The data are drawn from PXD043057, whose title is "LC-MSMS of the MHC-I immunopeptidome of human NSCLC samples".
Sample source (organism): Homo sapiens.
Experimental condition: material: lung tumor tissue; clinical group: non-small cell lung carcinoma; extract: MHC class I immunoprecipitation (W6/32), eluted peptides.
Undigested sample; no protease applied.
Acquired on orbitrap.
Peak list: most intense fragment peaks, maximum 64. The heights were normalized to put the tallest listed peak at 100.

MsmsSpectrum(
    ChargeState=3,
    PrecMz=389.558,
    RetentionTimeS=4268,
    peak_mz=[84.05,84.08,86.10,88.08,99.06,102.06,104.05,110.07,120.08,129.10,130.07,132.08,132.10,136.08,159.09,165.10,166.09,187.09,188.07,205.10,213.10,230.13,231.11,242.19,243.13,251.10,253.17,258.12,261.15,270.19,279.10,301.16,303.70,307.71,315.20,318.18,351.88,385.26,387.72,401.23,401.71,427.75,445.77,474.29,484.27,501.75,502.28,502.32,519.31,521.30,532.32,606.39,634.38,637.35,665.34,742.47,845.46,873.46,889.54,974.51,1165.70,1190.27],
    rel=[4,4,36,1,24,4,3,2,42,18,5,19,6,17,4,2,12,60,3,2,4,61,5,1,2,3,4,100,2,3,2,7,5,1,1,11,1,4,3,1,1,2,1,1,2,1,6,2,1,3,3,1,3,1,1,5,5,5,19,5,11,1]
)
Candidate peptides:
1) IRMTYIKEL	90%
Modified residues: none | Molecular formula: C53H91N13O14S | Cleavages seen: 5 of 8 | From protein: Glucocorticoid receptor (NR3C1, P04150) | Location: 689-697 | Precursor neutral mass: 1165.652 Da | Stretches of unproven order: I1-R2, I6-E8
Peaks accounted for: 84.05 -> imm(E-H2O); 84.08 -> imm(K-NH3); 86.10 -> imm(L/I); 102.06 -> imm(E); 104.05 -> imm(M); 132.10 -> y1; 136.08 -> imm(Y); 243.13 -> y2-H2O; 253.17 -> b2-NH3; 270.19 -> b2; 401.23 -> b3; 474.29 -> a4; 484.27 -> b4-H2O; 502.28 -> b4; 502.32 -> y4; 637.35 -> a5; 665.34 -> b5